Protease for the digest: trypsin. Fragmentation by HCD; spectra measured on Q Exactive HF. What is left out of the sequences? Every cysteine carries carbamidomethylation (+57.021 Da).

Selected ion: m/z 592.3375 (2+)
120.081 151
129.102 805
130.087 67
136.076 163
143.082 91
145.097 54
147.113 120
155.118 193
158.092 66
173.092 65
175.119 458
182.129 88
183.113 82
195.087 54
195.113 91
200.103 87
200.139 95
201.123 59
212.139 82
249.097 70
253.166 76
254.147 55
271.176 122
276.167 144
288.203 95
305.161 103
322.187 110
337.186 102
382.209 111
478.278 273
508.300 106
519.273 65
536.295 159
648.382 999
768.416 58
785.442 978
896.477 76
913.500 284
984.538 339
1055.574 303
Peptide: KAAQHGIGVFR, probability 0.99
Modifications: none
Formula: C53H86N18O13
Explained intensity: 70%
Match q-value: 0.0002
Fragment matches:
y1+: 175.12
y2+: 322.19
y4+: 478.28
y6+: 648.38
y7+: 785.44
y8+: 913.50
y9+: 984.54
y10+: 1055.57
b2+: 200.14
b3+: 271.18
b5+: 536.30
y1-NH3+: 158.09
y2-NH3+: 305.16
y7-NH3+: 768.42
y8-NH3+: 896.48
b2-H2O+: 182.13
b2-NH3+: 183.11
b3-H2O+: 253.17
b3-NH3+: 254.15
a5+: 508.30
internal AA: 143.08
internal HG: 195.09
internal AQ: 200.10
imm. F: 120.08